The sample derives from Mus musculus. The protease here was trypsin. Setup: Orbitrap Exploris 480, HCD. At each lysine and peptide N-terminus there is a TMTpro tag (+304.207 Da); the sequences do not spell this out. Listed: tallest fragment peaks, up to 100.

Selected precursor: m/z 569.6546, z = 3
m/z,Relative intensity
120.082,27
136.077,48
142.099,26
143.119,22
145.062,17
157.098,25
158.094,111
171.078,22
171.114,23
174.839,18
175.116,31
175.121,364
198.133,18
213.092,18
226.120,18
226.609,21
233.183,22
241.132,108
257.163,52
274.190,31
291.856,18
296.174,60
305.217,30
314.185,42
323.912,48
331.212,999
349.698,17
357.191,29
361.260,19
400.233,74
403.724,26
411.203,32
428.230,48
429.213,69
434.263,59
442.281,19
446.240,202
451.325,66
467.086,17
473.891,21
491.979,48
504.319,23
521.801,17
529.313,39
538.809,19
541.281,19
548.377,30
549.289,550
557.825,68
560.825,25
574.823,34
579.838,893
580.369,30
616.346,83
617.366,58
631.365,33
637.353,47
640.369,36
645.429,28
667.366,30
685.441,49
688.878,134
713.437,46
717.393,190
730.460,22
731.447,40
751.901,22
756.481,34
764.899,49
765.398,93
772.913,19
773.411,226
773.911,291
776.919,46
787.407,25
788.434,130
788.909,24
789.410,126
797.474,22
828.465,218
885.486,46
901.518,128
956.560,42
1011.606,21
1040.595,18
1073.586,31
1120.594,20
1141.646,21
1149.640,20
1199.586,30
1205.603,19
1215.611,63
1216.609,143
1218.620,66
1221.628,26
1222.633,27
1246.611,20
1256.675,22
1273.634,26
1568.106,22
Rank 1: EDTRLATGLDGVR
Conf.: 99%
Alternative assignments: none found
Mods: only the fixed ones | Chemical formula: C65[13C]7H124N20[15N]2O25 | Monoisotopic mass: 1705.9284 Da | Precursor error: +8.0 ppm | Share of listed intensity explained: 60% | Cleavages seen: 12 of 12 | Protein match: Opioid binding protein/cell adhesion molecule-like (Opcml, G5E8G3) | Location: 259-271 | Taxon: Mus musculus | Precursor neutral mass: 1705.942 Da | Residues the ladder does not order: none
Ion assignments:
- y3, 331.21
- y11^2, 579.84
- b2, 549.29
- y1, 175.12
- y4, 446.24
- y7, 717.39
- b10^2, 688.88
- y8, 788.43
- y9, 901.52
- b4-17, 789.41
- y1-17, 158.09
- y6, 616.35
- y4-17, 429.21
- b1, 434.26
- y2-17, 257.16
- y4-18, 428.23
- y12^2, 637.35
- y3-17, 314.19
- y10^2, 529.31
- b8^2, 574.82
- b9^2, 631.37
- y2, 274.19
- tag ion, 305.22
- b4^2, 403.72
- GV internal, 157.10
- GL internal, 171.11
- y12-17, 1256.68
- GL-28 internal, 143.12
- y11-17, 1141.65
- TRLA internal, 442.28
- y10-17, 1040.60